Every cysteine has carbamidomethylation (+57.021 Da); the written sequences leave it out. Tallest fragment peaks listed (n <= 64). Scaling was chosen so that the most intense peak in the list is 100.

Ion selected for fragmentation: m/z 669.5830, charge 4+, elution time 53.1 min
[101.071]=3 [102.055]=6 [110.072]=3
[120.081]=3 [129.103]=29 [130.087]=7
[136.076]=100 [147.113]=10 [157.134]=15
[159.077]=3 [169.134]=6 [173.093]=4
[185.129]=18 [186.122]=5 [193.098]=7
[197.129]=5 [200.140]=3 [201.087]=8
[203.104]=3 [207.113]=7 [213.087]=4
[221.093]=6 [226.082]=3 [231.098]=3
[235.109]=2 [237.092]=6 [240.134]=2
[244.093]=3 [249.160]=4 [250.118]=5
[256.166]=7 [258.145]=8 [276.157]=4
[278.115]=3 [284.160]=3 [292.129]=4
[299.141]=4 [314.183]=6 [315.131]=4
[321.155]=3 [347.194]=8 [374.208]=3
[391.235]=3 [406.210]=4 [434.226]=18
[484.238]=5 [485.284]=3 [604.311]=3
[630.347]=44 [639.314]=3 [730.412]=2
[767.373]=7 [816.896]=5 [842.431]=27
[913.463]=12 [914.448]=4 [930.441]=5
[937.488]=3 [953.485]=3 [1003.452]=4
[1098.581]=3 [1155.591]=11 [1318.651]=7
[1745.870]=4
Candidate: LAAYYGAGYLAENYGGKAPDPVSAEK, probability 99%
Mods: none
Molecular formula: C122H179N29O39
Theoretical neutral mass: 2674.2915 Da
Error: +4.3 ppm
Intensity explained: 87%
Cleavages seen: 15 of 25
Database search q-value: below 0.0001
Residues the ladder does not order: L1-A2, Y4-G6, A7-G8, A11-Y14, G16-K17, P19-D20, P21-V22
Ions assigned: imm E at 102.055, y1-18 at 129.103, y1-17 at 130.087, imm Y at 136.076, y1 at 147.113, a2 at 157.134, internal SA at 159.077, internal PV-28 at 169.134, internal AE-28 at 173.093, b2 at 185.129, internal GK at 186.122, internal YG-28 at 193.098, internal PV at 197.129, internal KA at 200.140, internal AE at 201.087, internal AY-28 at 207.113, internal PD at 213.087, internal YG at 221.093, internal EN-18 at 226.082, internal AY at 235.109, internal EN at 244.093, internal NY-28 at 250.118, b3 at 256.166, y2-18 at 258.145, y2 at 276.157, internal NY at 278.115, internal PVS at 284.160, internal YGA at 292.129, internal GGKA at 314.183, internal AEN at 315.131, y3 at 347.194, internal YGGK at 406.210, y4 at 434.226, internal PVSAE at 484.238, y6 at 630.347, b6 at 639.314, b8 at 767.373, y16^2 at 816.896, y8 at 842.431, y9 at 913.463, b9 at 930.441, y11 at 1098.581, y12 at 1155.591, y17 at 1745.870

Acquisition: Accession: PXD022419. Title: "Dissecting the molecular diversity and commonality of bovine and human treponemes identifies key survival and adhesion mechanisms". Sample conditions: material: cell pellet. Cleavage enzyme: trypsin. Instrument of acquisition: Q Exactive.